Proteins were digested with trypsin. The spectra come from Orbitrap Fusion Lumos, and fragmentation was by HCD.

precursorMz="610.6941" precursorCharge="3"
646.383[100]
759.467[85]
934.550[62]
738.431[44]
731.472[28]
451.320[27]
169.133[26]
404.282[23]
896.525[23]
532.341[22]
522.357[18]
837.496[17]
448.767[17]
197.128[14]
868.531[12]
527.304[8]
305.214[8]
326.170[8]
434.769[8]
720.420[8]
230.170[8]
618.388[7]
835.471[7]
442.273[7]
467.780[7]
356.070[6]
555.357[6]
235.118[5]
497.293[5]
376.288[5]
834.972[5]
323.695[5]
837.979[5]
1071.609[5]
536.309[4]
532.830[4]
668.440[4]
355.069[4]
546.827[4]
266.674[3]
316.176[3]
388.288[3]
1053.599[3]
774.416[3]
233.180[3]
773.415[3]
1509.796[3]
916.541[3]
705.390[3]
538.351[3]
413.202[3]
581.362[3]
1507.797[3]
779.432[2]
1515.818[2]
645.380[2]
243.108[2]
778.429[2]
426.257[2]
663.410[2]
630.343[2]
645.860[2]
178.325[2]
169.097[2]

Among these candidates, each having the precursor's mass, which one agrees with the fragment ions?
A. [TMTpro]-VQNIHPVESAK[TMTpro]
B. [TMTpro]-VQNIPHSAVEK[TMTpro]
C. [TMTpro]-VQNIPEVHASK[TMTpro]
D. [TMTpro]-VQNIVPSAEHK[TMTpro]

It is A, [TMTpro]-VQNIHPVESAK[TMTpro]. Ion types: b and y; matched: 16 for A, 9 for B, 8 for C and 7 for D.

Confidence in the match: 99%
Fragment ions: 451.320 is y1; 522.357 is y2; 738.431 is y4; 837.496 is y5; 934.550 is y6; 467.780 is y6^2; 1071.609 is y7; 536.309 is y7^2; 404.282 is b1; 532.341 is b2; 646.383 is b3; 759.467 is b4; 896.525 is b5; 448.767 is b5^2; 497.293 is b6^2; 546.827 is b7^2; 720.420 is y4-H2O; 916.541 is y6-H2O; 1053.599 is y7-H2O; 527.304 is y7-H2O^2; 705.390 is y10-NH3^2; 645.860 is b9-H2O^2; 376.288 is a1; 618.388 is a3; 731.472 is a4; 868.531 is a5; 169.133 is int PV-CO; 197.128 is int PV; 235.118 is int HP; 243.108 is int QN; 326.170 is int PVE; 413.202 is int PVES; 305.214 is cleaved tag